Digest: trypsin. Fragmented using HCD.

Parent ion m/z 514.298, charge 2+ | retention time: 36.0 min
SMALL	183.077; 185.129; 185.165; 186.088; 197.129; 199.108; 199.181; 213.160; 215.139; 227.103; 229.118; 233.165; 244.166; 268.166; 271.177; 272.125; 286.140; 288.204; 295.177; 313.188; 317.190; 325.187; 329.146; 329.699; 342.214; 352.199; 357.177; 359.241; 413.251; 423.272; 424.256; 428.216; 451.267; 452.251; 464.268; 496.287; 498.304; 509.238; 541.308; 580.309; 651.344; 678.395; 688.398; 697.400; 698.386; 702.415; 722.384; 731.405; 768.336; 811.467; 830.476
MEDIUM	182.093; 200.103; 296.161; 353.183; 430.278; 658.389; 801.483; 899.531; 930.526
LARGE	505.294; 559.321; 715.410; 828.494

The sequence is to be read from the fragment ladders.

Converting the precursor at m/z 514.298 (2+) to neutral mass gives 1026.581 Da.

y series from the C-terminal end, starting value H2O + H+ (19.018):
y2 288.204: +269.186 = a gap that fits L/I + R (order open)
y3 359.241: +71.037 = A
y4 430.278: +71.037 = A
y5 559.321: +129.043 = E
y6 658.389: +99.068 = V
y7 715.410: +57.021 = G
y8 828.494: +113.084 = L/I
y9 899.531: +71.037 = A
Step from the final y ion to the whole peptide (MH+): 128.06 = Q

b series, N-terminal end first, starting from the mass of a proton (1.007):
b2 200.103: +199.096 = a gap that fits A + Q (order open)
b3 313.188: +113.085 = L/I

Combined: QALGVEAA(269.186 Da). These steps give only the mass of each gap. L = Leu or Ile.

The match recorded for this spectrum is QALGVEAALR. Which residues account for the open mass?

269.186 = LR (calculated 269.185)
The peptide's calculated mass is 1026.582 Da.

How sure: 99%
Explained peaks:
182.09: b2-H2O
183.08: b2-NH3
185.13: int. AL
200.10: b2
229.12: int. VE
271.18: y2-NH3
272.13: int. EAA
286.14: int. GVE
288.20: y2
295.18: b3-H2O
296.16: b3-NH3
313.19: b3
329.70: y6++
342.21: y3-NH3
352.20: b4-H2O
353.18: b4-NH3
357.18: int. GVEA
359.24: y3
413.25: y4-NH3
430.28: y4
451.27: b5-H2O
452.25: b5-NH3
505.29: p-H2O++
541.31: y5-H2O
559.32: y5
580.31: b6-H2O
651.34: b7-H2O
658.39: y6
697.40: y7-H2O
698.39: y7-NH3
715.41: y7
722.38: b8-H2O
811.47: y8-NH3
828.49: y8
899.53: y9